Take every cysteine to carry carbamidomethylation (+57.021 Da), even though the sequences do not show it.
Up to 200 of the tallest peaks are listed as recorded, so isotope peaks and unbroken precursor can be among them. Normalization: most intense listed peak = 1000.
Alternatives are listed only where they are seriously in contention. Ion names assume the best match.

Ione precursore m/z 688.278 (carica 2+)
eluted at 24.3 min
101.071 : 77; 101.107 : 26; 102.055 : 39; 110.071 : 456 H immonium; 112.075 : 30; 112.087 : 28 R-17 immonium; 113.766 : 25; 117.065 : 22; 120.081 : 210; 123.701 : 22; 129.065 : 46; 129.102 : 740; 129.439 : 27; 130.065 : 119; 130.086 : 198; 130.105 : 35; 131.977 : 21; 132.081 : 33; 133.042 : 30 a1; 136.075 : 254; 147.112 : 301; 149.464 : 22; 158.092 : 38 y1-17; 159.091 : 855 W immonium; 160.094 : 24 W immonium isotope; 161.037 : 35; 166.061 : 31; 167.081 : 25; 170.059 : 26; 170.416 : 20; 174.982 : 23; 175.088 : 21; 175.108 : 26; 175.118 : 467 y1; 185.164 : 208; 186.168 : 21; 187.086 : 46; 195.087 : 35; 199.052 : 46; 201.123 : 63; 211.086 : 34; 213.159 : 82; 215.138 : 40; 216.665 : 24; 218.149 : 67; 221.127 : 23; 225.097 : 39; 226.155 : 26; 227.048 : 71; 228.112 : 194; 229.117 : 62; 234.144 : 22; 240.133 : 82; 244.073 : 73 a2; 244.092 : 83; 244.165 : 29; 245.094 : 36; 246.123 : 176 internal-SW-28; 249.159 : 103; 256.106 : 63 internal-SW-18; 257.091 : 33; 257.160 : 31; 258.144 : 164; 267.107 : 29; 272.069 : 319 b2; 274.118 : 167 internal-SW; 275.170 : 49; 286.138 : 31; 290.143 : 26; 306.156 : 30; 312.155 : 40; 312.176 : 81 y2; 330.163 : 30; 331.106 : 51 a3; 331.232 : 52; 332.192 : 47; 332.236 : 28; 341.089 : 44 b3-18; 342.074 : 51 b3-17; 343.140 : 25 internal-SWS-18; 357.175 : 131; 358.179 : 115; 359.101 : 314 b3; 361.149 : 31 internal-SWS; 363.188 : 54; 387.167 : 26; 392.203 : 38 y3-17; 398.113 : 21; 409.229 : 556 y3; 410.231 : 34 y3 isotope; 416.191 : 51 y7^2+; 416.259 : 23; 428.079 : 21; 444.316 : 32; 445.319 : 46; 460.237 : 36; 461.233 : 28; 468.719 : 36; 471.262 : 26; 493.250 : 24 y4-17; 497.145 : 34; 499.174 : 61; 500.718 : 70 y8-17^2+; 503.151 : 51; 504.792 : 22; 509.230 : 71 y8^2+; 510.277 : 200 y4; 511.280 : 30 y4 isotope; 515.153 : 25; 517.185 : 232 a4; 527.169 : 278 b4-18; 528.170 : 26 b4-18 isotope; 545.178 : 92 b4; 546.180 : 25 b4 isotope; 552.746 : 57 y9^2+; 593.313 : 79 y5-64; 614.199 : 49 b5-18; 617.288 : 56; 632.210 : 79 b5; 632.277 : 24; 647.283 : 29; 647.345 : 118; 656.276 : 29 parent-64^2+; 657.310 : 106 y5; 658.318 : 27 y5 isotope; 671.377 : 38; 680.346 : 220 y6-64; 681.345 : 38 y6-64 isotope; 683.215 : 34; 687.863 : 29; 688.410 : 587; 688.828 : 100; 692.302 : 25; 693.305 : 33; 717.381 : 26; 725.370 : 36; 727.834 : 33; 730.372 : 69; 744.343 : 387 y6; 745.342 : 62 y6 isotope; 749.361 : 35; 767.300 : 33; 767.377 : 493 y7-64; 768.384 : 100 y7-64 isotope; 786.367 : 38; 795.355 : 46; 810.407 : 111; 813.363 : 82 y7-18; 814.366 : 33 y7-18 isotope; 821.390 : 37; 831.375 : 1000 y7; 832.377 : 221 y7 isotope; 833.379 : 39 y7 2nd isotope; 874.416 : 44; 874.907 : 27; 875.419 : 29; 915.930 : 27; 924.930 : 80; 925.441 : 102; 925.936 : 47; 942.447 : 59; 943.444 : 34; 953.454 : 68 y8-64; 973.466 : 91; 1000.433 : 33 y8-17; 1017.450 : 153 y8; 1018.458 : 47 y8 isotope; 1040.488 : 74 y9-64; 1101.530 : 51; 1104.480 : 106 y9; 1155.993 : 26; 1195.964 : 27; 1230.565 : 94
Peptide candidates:
1) CQ[Ammonia-loss]SWSSM[Oxidation]TPHR: 90%
Modifications: ammonia loss on Q2 and oxidation on M7 | Formula: C56H82N18O19S2 | Theoretical neutral mass: 1374.5445 Da | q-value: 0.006

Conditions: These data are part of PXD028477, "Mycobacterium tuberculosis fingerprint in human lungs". Species listed for the study: Homo sapiens and Mycobacterium tuberculosis H37Rv. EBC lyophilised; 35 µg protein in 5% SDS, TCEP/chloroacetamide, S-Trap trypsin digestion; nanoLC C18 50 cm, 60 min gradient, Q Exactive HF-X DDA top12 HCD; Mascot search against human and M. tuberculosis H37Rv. The sample: material: exhaled breath condensate; extract: total protein, trypsin digest. The sample was digested using trypsin. Instrument | Q Exactive HF-X.